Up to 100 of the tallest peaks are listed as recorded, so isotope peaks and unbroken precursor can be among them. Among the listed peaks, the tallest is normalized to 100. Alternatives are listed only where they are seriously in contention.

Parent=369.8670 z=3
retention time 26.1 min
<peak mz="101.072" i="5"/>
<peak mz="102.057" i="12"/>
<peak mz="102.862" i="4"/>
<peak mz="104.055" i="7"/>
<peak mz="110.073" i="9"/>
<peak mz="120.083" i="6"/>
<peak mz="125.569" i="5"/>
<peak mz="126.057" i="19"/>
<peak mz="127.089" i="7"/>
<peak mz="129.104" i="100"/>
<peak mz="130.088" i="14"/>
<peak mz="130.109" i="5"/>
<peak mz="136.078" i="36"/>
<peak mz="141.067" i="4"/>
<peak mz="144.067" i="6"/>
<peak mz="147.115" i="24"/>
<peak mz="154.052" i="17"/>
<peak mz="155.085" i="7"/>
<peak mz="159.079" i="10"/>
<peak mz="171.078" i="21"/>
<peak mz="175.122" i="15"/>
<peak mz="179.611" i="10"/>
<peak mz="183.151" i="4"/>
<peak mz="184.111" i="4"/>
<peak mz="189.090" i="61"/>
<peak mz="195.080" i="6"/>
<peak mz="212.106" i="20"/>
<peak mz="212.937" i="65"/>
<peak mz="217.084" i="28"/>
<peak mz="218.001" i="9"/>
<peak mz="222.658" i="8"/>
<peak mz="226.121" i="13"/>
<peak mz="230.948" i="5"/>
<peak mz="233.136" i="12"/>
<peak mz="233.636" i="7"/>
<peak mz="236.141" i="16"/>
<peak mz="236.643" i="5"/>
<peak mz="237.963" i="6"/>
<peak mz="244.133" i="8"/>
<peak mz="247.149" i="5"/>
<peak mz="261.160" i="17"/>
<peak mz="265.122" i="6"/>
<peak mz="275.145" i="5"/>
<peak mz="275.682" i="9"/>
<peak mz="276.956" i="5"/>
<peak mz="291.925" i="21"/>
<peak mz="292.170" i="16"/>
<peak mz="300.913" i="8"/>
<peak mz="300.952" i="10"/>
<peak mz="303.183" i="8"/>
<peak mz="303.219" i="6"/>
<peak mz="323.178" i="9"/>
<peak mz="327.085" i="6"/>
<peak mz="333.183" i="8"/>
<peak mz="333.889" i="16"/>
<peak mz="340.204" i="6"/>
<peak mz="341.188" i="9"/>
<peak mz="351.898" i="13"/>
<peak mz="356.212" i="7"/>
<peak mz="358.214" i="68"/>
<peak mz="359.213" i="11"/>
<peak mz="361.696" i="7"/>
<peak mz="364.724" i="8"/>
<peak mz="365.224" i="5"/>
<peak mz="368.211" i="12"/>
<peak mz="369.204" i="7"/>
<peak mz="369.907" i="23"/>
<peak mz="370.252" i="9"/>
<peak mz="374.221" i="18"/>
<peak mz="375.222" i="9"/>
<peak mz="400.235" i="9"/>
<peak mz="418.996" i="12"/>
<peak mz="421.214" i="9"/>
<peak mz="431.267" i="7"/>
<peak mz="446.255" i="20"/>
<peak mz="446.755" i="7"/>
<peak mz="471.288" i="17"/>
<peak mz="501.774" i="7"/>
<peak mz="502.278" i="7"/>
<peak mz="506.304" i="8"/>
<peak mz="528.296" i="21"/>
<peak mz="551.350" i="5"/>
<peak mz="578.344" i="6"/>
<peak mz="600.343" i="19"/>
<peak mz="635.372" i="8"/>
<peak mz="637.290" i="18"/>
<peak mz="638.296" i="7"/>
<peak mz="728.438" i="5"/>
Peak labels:
y1 +K: 147.115
y2 +N: 261.160
y3 +P: 358.214
y3++: 179.611
y5 +EL: 600.343
y6 +K: 728.438
y6++: 364.724
y7++ +Y: 446.255
b2 +SE: 217.084
b5 +YKE: 637.290
y1-H2O: 129.104
y1-NH3: 130.088
y2-NH3: 244.133
y3-H2O: 340.204
y3-NH3: 341.188
y6-NH3++: 356.212
y8-H2O++: 501.774
a2: 189.090
EYK internal: 421.214
immonium E: 102.057
immonium Y: 136.078
y1-H2O isotope: 130.109
y6++ isotope: 365.224
y7++ isotope: 446.755
y8-H2O++ isotope: 502.278
b5 isotope: 638.296
ID: SEYKELPNK, probability 99%
Modifications: none
Molecular formula: C49H78N12O17
Theoretical neutral mass: 1106.5608 Da
Error: +16.6 ppm
Share of listed intensity explained: 44%
Backbone bonds with an ion: 7 of 8
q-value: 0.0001
Source protein: Alanine--tRNA ligase (alaS, A0A1D2KAI1)
Residues: 218-226
Precursor neutral mass: 1106.579 Da

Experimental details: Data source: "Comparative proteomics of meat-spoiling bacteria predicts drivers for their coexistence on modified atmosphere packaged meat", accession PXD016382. Experimental condition: material: bacterial cells; medium: meat simulation medium; time: exponential growth phase. Enzymatic digestion was performed using trypsin. MS instrument: Q Exactive HF-X | fragmentation: HCD.